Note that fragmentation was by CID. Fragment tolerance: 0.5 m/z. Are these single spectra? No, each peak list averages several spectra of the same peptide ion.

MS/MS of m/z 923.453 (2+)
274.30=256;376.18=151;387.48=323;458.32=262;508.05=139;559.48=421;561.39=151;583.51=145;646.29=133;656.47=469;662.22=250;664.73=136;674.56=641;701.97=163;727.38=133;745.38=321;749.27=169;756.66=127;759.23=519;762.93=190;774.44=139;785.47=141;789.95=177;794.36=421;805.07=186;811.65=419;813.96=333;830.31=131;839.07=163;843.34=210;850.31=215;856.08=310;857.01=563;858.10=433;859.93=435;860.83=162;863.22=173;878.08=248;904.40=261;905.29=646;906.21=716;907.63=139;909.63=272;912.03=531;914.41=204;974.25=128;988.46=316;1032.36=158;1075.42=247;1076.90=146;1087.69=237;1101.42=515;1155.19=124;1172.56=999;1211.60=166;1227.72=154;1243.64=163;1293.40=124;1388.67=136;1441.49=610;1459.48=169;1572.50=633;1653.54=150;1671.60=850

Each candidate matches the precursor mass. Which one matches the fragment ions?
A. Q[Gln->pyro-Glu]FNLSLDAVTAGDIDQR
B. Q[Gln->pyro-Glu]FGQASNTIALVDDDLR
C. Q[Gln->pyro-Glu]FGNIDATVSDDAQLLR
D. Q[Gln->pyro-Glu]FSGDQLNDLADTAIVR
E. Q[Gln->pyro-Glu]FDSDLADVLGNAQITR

Q[Gln->pyro-Glu]FSGDQLNDLADTAIVR, option D.

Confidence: very strong, 99%
Peak labels: 1172.56 (b11); 1671.60 (b16); 674.56 (y6); 1572.50 (b15); 759.23 (b7); 1101.42 (b10); 559.48 (y5); 794.36 (y15^2); 387.48 (y3); 745.38 (y7); 988.46 (b9); 458.32 (y4); 274.30 (y2); 1087.69 (y10); 914.41 (prec-H2O^2); 1459.48 (b14); 1388.67 (b13); 727.38 (y7-H2O); 646.29 (b6)